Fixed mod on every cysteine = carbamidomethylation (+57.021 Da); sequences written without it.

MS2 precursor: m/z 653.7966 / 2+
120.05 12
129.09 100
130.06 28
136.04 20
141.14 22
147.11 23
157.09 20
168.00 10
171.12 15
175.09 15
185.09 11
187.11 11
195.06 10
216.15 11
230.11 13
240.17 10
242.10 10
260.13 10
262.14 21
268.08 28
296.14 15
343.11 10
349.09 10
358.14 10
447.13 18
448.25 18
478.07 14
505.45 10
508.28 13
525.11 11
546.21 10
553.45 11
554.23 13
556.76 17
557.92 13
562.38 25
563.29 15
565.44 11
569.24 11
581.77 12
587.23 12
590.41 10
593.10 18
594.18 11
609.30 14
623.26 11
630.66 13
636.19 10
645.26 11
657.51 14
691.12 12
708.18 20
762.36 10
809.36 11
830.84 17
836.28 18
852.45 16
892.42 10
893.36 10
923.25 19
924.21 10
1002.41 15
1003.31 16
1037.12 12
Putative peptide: IGVNSQN(deam)DESSR
Estimated confidence: near certain, 98%
Also possible: none in contention
Mods: deamidation on N7
Calculated mass: 1305.5797 Da
Precursor mass error: -0.8 ppm
Explained intensity: 19%
Ions assigned: 157.09: y1-H2O+, 171.12: b2+, 175.09: y1+, 242.10: a3+, 262.14: y2+, 349.09: y3+, 478.07: y4+, 593.10: y5+, 708.18: y6+, 836.28: y7+, 923.25: y8+, 924.21: y8+ isotope

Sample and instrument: The biological material was derived from Plasmodium berghei anka. Sample conditions: strain: ANKA. Low-resolution MS/MS; allow 0.5 m/z on fragment masses.